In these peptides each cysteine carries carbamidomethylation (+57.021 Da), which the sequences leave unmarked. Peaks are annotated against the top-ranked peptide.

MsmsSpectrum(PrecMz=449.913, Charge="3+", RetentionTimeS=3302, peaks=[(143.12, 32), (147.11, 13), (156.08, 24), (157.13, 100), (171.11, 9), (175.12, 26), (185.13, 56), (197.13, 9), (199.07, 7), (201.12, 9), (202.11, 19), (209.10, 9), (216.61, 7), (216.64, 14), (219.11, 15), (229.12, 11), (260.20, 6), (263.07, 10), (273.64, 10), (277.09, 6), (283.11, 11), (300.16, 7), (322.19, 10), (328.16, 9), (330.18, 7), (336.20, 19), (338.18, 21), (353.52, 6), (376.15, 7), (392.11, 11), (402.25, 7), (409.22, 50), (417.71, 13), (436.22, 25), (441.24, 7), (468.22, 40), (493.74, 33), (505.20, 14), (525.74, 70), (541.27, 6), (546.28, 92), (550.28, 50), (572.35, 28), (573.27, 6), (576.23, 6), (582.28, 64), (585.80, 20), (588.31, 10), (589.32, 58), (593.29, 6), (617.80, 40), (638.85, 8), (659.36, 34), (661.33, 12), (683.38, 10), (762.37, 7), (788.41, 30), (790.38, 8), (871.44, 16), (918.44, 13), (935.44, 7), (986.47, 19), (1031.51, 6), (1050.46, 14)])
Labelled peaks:
  147.11 y1 +K
  260.20 y2 +L
  589.32 y9²⁺
  638.85 y10²⁺ +V
  171.11 b2 +AV
  143.12 a2
Potential peptides:
1. AVFRIEDEQLK, probability 0.90
Modifications: none
Formula: C60H98N16O19
Matched intensity: 9%
Backbone bonds with an ion: 4 of 10
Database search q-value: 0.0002
Source protein: Copper chaperone for superoxide dismutase (CCS, E1BE86)
Location: 179-189
Species: Bos taurus
Order not fixed by the main ion series: F3-Q9
Likely co-fragmented peptide: LALDM(+15.99)EIHAYR (3+, m/z 449.90): y1 175.12, b2 185.13, y2 338.18, y3 409.22, y4 546.28, y5 659.36, y6 788.41, y7 935.44, y8 1050.46

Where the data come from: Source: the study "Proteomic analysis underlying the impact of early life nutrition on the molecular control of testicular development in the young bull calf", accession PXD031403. The sample analysed here came from Bos taurus. Conditions of this sample: material: testes parenchyma. Enzyme used for proteolysis: trypsin. Tandem mass spectra were obtained on Q Exactive by means of HCD fragmentation.